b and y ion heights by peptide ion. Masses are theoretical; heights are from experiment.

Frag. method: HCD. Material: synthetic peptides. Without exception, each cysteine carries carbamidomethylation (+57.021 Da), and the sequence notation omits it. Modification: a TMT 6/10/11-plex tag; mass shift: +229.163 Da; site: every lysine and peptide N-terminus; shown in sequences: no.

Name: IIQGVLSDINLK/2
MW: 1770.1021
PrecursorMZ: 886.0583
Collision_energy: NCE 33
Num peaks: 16
343.254 100 b1
376.276 91 y1
456.338 76 b2
489.360 16 y2
584.397 49 b3
603.403 28 y3
641.418 29 b4
716.487 50 y4
740.487 46 b5
831.514 17 y5
853.571 29 b6
918.546 29 y6
1031.630 27 y7
1055.630 40 b8
1187.720 34 y9
1428.862 36 y11

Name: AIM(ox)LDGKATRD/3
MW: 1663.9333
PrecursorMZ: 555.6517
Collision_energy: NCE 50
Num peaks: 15
134.045 3 y1
290.146 15 y2
301.207 100 b1
391.194 6 y3
410.248 2 y5++
414.291 62 b2
438.759 56 y6++
462.231 8 y4
496.272 3 y7++
552.814 3 y8++
561.327 5 b3
602.362 2 b7++
876.510 7 y6
991.537 2 y7
1104.621 1 y8

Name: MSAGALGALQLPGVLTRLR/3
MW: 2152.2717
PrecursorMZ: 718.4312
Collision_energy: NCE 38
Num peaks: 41
175.119 29 y1
222.656 1 y3++
273.180 2 y4++
288.203 6 y2
329.722 1 y5++
361.211 16 b1
379.256 2 y6++
407.767 1 y7++
444.304 3 y3
448.243 4 b2
456.293 89 y8++
512.835 17 y9++
519.280 9 b3
545.352 4 y4
576.301 14 b4
576.864 10 y10++
633.406 9 y11++
647.338 60 b5
658.436 6 y5
668.925 3 y12++
697.436 6 y13++
753.978 3 y14++
757.504 2 y6
760.422 29 b6
789.496 2 y15++
814.526 9 y7
817.444 49 b7
818.007 9 y16++
853.525 6 y17++
888.481 100 b8
897.041 21 y18++
911.578 92 y8
933.545 5 b17++
990.087 8 b18++
1001.565 39 b9
1024.663 13 y9
1129.624 21 b10
1152.721 6 y10
1242.708 5 b11
1265.805 2 y11
1393.864 1 y13

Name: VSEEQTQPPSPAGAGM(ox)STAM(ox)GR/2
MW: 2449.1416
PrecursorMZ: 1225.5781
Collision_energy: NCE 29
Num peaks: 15
329.239 9 b1
416.271 3 b2
545.313 6 b3
674.356 9 b4
802.414 12 b5
903.462 18 b6
970.408 3 y10
1031.521 100 b7
1128.573 3 b8
1138.498 9 y12
1312.658 9 b10
1322.583 3 y14
1419.635 50 y15
1480.748 3 b12
1648.742 3 y17

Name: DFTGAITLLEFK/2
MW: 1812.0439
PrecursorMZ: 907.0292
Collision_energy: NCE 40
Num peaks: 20
345.197 94 b1
376.276 47 y1
492.266 35 b2
523.344 56 y2
593.313 27 b3
650.335 58 b4
652.387 30 y3
721.372 100 b5
765.471 25 y4
834.456 48 b6
878.555 13 y5
935.504 40 b7
979.603 18 y6
1048.588 18 b8
1092.687 6 y7
1161.672 9 b9
1220.745 4 y9
1290.714 7 b10
1321.793 2 y10
1468.861 2 y11

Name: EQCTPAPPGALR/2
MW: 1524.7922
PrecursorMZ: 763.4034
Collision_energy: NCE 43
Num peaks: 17
175.119 100 y1
288.203 10 y2
305.687 3 y6++
359.213 88 b1
416.262 7 y4
487.271 59 b2
513.314 20 y5
610.367 60 y6
647.302 47 b3
681.404 8 y7
748.350 52 b4
778.457 52 y8
845.402 8 b5
879.505 10 y9
916.440 31 b6
1039.535 8 y10
1167.594 9 y11

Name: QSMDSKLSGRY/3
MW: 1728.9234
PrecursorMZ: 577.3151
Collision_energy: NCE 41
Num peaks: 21
182.081 15 y1
338.182 6 y2
358.229 53 b1
395.204 10 y3
445.261 38 b2
482.236 21 y4
520.309 82 y7++
568.313 75 b6++
576.301 20 b3
595.320 15 y5
624.855 21 b7++
643.342 5 y9++
668.371 17 b8++
686.858 18 y10++
691.328 100 b4
696.881 36 b9++
1039.610 8 y7
1135.618 2 b6
1154.637 4 y8
1285.677 3 y9
1372.709 9 y10

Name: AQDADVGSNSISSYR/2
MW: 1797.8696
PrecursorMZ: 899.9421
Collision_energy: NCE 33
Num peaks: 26
175.119 28 y1
301.207 42 b1
338.182 6 y2
425.214 6 y3
429.266 24 b2
512.246 10 y4
544.293 100 b3
615.330 12 b4
625.330 6 y5
712.362 21 y6
730.357 92 b5
826.405 4 y7
829.425 26 b6
886.447 10 b7
913.437 6 y8
970.459 21 y9
973.479 6 b8
1069.527 64 y10
1087.522 6 b9
1174.554 10 b10
1184.554 9 y11
1255.591 39 y12
1287.638 5 b11
1370.618 9 y13
1374.670 2 b12
1498.677 8 y14

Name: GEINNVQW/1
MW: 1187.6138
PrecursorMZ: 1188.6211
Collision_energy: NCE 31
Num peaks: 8
287.192 6 b1
333.156 3 y2
416.234 34 b2
529.318 22 b3
643.361 35 b4
757.404 100 b5
856.473 61 b6
984.531 41 b7

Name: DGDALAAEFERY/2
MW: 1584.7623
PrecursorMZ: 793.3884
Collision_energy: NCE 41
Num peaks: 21
182.081 6 y1
338.182 33 y2
345.197 33 b1
402.219 5 b2
467.225 4 y3
517.246 100 b3
588.283 63 b4
614.293 22 y4
701.367 64 b5
702.852 4 b11++
743.336 3 y5
772.404 53 b6
814.373 5 y6
843.441 29 b7
885.410 6 y7
972.484 26 b8
998.494 3 y8
1069.531 28 y9
1119.552 2 b9
1241.580 14 y11
1248.595 3 b10

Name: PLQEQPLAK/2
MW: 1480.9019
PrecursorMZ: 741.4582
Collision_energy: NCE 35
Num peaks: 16
327.223 5 b1
376.276 41 y1
440.307 35 b2
447.313 29 y2
560.397 8 y3
568.366 35 b3
657.450 100 y4
697.408 47 b4
785.508 15 y5
825.467 51 b5
914.551 11 y6
922.520 5 b6
1035.604 8 b7
1042.609 8 y7
1106.641 6 b8
1155.693 4 y8

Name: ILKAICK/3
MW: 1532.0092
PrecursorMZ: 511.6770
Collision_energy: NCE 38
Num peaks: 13
343.254 81 b1
376.276 100 y1
407.302 24 b3++
442.820 28 b4++
456.338 42 b2
499.362 24 b5++
536.306 39 y2
539.346 32 y5++
579.378 30 b6++
595.888 73 y6++
649.390 15 y3
720.428 23 y4
884.633 6 b4